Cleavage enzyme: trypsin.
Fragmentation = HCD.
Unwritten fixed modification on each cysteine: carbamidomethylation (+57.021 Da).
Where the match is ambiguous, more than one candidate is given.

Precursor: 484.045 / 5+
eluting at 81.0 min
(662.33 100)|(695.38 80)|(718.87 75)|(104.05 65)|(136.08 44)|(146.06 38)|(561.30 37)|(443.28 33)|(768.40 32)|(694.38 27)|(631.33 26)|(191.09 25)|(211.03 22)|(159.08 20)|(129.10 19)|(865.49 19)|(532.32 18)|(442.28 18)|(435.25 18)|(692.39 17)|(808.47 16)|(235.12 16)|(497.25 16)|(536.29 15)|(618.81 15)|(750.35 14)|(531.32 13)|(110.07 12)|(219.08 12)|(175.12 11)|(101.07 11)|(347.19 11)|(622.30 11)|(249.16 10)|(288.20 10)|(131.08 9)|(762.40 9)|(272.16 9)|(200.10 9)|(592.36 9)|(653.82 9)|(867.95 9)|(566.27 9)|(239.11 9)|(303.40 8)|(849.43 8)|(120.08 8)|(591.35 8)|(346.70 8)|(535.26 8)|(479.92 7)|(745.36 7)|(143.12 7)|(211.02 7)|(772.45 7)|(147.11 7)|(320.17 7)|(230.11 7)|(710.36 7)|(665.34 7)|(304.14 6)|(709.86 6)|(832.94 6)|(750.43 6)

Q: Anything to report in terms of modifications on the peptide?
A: No, none to report.

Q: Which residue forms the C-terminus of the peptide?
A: That is arginine (R).

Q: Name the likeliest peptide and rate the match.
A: MSPHTQAQVISDKWDRPYTR (0.99)

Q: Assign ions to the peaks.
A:
y1+ 175.12
y4+ 536.29
y5+ 692.39
y5++ 346.70
y7++ 497.25
y8++ 561.30
y9++ 618.81
y10++ 662.33
y11++ 718.87
y12++ 768.40
y14++ 867.95
y19+++ 762.40
b2+ 219.08
y10-NH3++ 653.82
y11-H2O++ 709.86
y11-NH3++ 710.36
a2+ 191.09
internal QA 200.10
internal TQ 230.11
internal PH 235.12
internal HT 239.11
internal PHTQA 535.26
Q immonium 101.07
M immonium 104.05
H immonium 110.07
Y immonium 136.08